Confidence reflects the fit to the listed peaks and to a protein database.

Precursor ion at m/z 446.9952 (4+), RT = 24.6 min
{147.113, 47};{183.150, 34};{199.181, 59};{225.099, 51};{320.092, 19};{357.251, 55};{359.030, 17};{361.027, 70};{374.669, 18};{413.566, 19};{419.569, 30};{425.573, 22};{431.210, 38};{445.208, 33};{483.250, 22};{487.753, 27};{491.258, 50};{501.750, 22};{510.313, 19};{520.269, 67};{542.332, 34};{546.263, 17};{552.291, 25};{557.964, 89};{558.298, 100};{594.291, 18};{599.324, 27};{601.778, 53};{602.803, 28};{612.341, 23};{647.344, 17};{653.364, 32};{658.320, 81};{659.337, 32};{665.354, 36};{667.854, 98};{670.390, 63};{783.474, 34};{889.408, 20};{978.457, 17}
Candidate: ILSHHYNHLQGQPIK (99%)
PTMs: none
Molecular formula: C81H125N25O21
Backbone bonds with an ion: 10 of 14
Protein match: Myb-binding protein 1A isoform X3 (Mybbp1a, A0A9J7GDD4)
Residues: 163-177
Organism: Cricetulus griseus
Precursor neutral mass: 1783.952 Da
Order not shown by the fragments: Y6-H8, G11-Q12, P13-I14
What each peak is: 147.113 is y1 | 357.251 is y3 | 542.332 is y5 | 670.390 is y6 | 783.474 is y7 | 599.324 is y10^2 | 667.854 is y11^2 | 491.258 is y12^3 | 520.269 is y13^3 | 557.964 is y14^3 | 501.750 is b8^2 | 558.298 is b9^2 | 653.364 is y6-17 | 659.337 is y11-17^2 | 199.181 is a2 | 225.099 is SH internal

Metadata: Sample source (organism): Cricetulus griseus. Conditions of this sample: strain: CHO-K1GS (non-antibody producing); material: cell pellet; medium: CD FortiCHO with 4 mM L-glutamine; treatment: cycloheximide before harvest; dose: 100 µg/ml for 5 min; time: 96 h (exponential phase). Digestion: trypsin. The peptide ions were fragmented by HCD; the mass spectrometer was Orbitrap Eclipse.